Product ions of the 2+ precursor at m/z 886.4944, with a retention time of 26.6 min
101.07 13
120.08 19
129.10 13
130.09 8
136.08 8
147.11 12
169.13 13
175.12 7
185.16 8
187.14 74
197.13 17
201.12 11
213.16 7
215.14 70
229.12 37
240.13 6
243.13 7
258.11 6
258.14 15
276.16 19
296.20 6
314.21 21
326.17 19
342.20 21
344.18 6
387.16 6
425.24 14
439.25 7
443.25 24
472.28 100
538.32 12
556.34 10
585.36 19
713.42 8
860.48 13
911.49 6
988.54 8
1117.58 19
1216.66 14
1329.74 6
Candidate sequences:
1. TIVELVEQFQLPVEK | confident, 99%
Modified residues: none; Mass error: -1.4 ppm; Matched intensity: 93%; Bonds covered: 12 of 14; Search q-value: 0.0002; Neutral mass: 1770.974 Da
Labelled peaks: immonium Q at 101.07 | immonium F at 120.08 | y1-H2O at 129.10 | y1-NH3 at 130.09 | y1 at 147.11 | int IV-CO at 185.16 | a2 at 187.14 | b2-H2O at 197.13 | int VE-CO at 201.12 | int IV at 213.16 | b2 at 215.14 | int VE at 229.12 | int EL at 243.13 | int EQ at 258.11 | y2-H2O at 258.14 | y2 at 276.16 | b3-H2O at 296.20 | b3 at 314.21 | int PVE at 326.17 | int IVE at 342.20 | b4-H2O at 425.24 | int LPVE at 439.25 | b4 at 443.25 | y4 at 472.28 | b5-H2O at 538.32 | b5 at 556.34 | y5 at 585.36 | y6 at 713.42 | y7 at 860.48 | y8 at 988.54 | y9 at 1117.58 | y10 at 1216.66 | y11 at 1329.74

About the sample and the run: Proteins were digested with trypsin. Instrument used: Q Exactive HF. Fragmentation used: HCD.